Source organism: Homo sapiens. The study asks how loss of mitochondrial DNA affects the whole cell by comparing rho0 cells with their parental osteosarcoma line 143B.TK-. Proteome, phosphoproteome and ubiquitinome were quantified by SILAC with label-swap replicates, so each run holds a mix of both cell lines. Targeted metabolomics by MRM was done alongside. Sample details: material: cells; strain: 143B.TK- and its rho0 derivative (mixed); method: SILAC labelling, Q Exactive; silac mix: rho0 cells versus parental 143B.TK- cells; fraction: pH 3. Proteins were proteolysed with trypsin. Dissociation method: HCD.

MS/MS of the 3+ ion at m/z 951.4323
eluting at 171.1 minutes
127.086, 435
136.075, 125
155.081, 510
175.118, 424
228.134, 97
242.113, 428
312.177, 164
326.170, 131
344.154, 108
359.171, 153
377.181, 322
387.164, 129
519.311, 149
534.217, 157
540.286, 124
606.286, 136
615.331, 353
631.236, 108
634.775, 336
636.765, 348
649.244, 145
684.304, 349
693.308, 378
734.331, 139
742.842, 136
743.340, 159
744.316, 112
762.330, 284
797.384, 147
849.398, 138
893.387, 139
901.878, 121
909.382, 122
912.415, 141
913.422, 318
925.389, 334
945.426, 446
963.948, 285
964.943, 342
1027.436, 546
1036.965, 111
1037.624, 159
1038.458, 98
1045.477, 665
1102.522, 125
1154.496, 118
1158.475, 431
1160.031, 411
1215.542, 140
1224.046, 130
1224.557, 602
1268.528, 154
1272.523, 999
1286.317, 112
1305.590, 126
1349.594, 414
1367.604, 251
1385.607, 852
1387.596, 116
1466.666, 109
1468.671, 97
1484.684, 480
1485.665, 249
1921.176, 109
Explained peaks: {"1272.52": "y10", "1385.61": "y11", "1045.48": "y17^2", "1224.56": "y20^2+i", "1027.44": "y8", "155.08": "b2", "1484.68": "y12", "945.43": "prec-NH3^3", "127.09": "a2", "1158.48": "y9", "242.11": "b3", "175.12": "y1", "1349.59": "b12-H2O", "693.31": "y11^2", "684.30": "y11-H2O^2", "636.77": "y10^2", "925.39": "b8", "913.42": "y15^2", "963.95": "y16^2", "762.33": "b7", "1367.60": "b12", "312.18": "y2", "743.34": "y12^2+i", "534.22": "b5", "1268.53": "b11", "359.17": "internal INM", "797.38": "y6", "649.24": "b6", "912.42": "y7", "1215.54": "y20-NH3^2", "734.33": "y12-NH3^2", "849.40": "y14^2", "742.84": "y12^2", "1224.05": "y20^2", "387.16": "b4-H2O", "1305.59": "y21^2", "136.08": "imm(Y)", "540.29": "y4", "1154.50": "b10", "744.32": "b7-H2O", "1036.97": "y17-NH3^2", "1466.67": "b13", "344.15": "internal TQN", "631.24": "b6-H2O", "228.13": "internal IN"}
Possible peptides:
1) GPSYEDLYTQNVVINMDDQEDLHR with an M+1 precursor (confidence 90%)
Modified residues: none; Formula: C121H183N33O45S; Monoisotopic mass: 2850.2767 Da; Explained intensity: 78%; Source protein: General transcription factor IIE subunit 1 (GTF2E1, P29083); Residues: 243-266; Observed mass: 2851.275 Da (M+1 peak)